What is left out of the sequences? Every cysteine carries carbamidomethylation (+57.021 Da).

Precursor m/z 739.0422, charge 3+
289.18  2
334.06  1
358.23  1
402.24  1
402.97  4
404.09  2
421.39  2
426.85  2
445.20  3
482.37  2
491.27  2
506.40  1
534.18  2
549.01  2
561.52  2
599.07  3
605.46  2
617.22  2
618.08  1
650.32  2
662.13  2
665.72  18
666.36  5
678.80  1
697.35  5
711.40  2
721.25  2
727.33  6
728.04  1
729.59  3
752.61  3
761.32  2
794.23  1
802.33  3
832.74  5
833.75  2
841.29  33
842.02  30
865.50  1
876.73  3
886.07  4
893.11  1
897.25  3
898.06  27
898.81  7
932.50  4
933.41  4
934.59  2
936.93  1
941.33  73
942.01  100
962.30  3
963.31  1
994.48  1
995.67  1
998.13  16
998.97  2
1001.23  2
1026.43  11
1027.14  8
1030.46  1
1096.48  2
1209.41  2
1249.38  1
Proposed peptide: YGISLCQAILDETK[Label:13C(6)]GDYEK[Label:13C(6)]
Estimated probability: 0.99
Other candidates: n/a
Mods: a heavy SILAC label on K14 and a heavy SILAC label on K19; Molecular formula: C84[13C]12H151N23O34S; Mass error: +5.9 ppm; Protein's organism: Mus musculus; Observed mass: 2214.105 Da; Stretches of unproven order: C6-Q7, E12-K14, G15-D16, Y17-K19
Ions assigned: 445.20: y(3), 491.27: y(8)^2, 605.46: y(10)^2, 617.22: y(5), 662.13: y(11)^2, 665.72: y(17)^3, 697.35: y(12)^2, 841.29: y(14)^2, 886.07: b(16)^2, 898.06: y(15)^2, 932.50: y(16)-H2O^2, 941.33: y(16)^2, 998.13: y(17)^2, 1026.43: y(18)^2, 1096.48: y(9)

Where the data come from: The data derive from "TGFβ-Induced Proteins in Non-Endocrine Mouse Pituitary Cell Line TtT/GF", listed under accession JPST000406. Sample: Mus musculus. The sample: strain: TtT/GF; material: cultured cells; silac mix: vehicle (light) and SB431542 TGFβ receptor I inhibitor (heavy); fraction: fraction 3. Digestion: trypsin. Run on LTQ Orbitrap. MS2 resolution: low (0.5 m/z tolerance).